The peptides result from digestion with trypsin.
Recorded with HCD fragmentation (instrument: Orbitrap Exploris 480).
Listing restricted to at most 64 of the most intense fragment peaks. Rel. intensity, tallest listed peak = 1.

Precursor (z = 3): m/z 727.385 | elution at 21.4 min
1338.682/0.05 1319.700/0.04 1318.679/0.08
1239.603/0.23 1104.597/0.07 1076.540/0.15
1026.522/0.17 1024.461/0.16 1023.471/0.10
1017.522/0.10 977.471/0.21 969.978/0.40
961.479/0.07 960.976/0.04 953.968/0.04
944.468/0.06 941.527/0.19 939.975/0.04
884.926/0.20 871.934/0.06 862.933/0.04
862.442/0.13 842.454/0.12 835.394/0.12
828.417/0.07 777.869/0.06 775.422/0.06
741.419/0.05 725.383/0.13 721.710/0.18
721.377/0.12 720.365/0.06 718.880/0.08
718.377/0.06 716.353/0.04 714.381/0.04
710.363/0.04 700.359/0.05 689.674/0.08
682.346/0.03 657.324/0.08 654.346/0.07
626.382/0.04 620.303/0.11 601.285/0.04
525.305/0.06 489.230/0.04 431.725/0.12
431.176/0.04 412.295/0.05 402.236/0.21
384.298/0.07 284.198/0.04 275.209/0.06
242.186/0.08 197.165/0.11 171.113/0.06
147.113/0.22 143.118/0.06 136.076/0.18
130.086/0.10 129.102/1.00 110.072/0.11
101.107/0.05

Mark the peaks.
m/z 101.107: a1
m/z 110.072: immonium H
m/z 129.102: y1-H2O
m/z 130.086: y1-NH3
m/z 136.076: immonium Y
m/z 143.118: internal IG-CO
m/z 147.113: y1
m/z 171.113: internal IG
m/z 242.186: b2
m/z 275.209: y2
m/z 284.198: internal IGI
m/z 384.298: a4
m/z 412.295: b4
m/z 431.176: internal VDDT
m/z 431.725: y7^2+
m/z 525.305: y4
m/z 620.303: y10^2+
m/z 626.382: b6
m/z 654.346: y5
m/z 720.365: y12^2+
m/z 721.377: p-H2O^3+
m/z 721.710: p-NH3^3+
m/z 725.383: y6
m/z 741.419: b7
m/z 777.869: y13^2+
m/z 828.417: b15^2+
m/z 835.394: y14^2+
m/z 842.454: b8
m/z 862.442: y7
m/z 862.933: b16-H2O^2+
m/z 871.934: b16^2+
m/z 884.926: y15^2+
m/z 941.527: b9
m/z 944.468: b17-H2O^2+
m/z 960.976: y17-H2O^2+
m/z 961.479: y17-H2O^2+ 13C
m/z 969.978: y17^2+
m/z 977.471: y8
m/z 1017.522: b18^2+
m/z 1026.522: y18^2+
m/z 1076.540: y9
m/z 1104.597: b10
m/z 1239.603: y10
m/z 1318.679: b12
m/z 1338.682: y11

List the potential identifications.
{"KIGIVDDTVYVDHAESYKK": "firm"}

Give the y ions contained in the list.
y1, y2, y4, y5, y6, y7, y8, y9, y10, y11, y12, y13, y14, y15, y17 and y18.

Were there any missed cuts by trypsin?
Yes; the enzyme missed 2, after K1 and K18.

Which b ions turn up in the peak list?
b2, b4, b6, b7, b8, b9, b10, b12, b15, b16 and b18.